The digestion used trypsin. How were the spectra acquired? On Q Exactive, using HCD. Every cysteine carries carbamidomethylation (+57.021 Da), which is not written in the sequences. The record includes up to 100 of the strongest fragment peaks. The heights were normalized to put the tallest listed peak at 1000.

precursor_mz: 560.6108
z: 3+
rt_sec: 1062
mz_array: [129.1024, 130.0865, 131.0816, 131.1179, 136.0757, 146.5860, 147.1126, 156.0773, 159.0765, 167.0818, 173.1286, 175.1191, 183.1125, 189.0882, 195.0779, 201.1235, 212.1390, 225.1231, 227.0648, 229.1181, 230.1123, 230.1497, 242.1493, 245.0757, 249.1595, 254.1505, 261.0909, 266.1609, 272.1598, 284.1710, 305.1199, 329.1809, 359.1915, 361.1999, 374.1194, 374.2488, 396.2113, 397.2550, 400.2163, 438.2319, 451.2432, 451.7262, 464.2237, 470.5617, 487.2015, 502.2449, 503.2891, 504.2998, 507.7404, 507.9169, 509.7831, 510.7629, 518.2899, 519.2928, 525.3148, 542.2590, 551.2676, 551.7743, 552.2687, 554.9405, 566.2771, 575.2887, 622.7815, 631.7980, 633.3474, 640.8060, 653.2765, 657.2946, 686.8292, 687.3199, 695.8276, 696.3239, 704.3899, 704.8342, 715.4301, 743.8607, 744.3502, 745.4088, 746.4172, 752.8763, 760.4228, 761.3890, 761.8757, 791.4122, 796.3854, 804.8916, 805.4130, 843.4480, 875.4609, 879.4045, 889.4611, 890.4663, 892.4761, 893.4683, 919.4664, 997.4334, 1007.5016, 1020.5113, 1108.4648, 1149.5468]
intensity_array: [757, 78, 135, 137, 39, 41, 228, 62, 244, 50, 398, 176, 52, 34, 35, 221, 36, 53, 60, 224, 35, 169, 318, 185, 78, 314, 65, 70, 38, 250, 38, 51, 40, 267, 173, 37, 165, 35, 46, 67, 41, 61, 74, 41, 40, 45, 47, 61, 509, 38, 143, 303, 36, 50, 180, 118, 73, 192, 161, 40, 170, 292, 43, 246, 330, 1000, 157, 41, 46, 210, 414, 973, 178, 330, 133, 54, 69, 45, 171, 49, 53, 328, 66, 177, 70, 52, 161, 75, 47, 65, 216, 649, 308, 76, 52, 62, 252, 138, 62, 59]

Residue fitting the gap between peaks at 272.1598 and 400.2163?
The difference is 128.0565, which corresponds to glutamine (Q), residue mass 128.0586.

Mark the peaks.
147.1126: y(1) +K | 284.1710: y(2) +H | 397.2550: y(3) +L | 525.3148: y(5) +GA | 791.4122: y(7) +HE | 396.2113: y(7)^2 | 919.4664: y(8) +Q | 1020.5113: y(9) +T | 510.7629: y(9)^2 | 1149.5468: y(10) +E | 575.2887: y(10)^2 | 640.8060: y(11)^2 +M | 704.8342: y(12)^2 +Q | 507.9169: y(13)^3 +L | 804.8916: y(14)^2 +S | 159.0765: b(2) +AS | 272.1598: b(3) +L | 400.2163: b(4) +Q | 129.1024: y(1)-H2O | 130.0865: y(1)-NH3 | 266.1609: y(2)-H2O | 451.7262: y(8)-NH3^2 | 502.2449: y(9)-NH3^2 | 566.2771: y(10)-H2O^2 | 631.7980: y(11)-H2O^2 | 695.8276: y(12)-H2O^2 | 696.3239: y(12)-NH3^2 | 796.3854: y(14)-NH3^2 | 254.1505: b(3)-H2O | 131.0816: a(2) | 554.9405: parent-NH3^3 | 173.1286: internal-SL-CO | 183.1125: internal-SL-H2O | 201.1235: internal-SL | 230.1123: internal-TQ | 242.1493: internal-LQ | 261.0909: internal-ME | 329.1809: internal-SLQ

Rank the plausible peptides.
ASLQMETQHEGALHK, probability 99%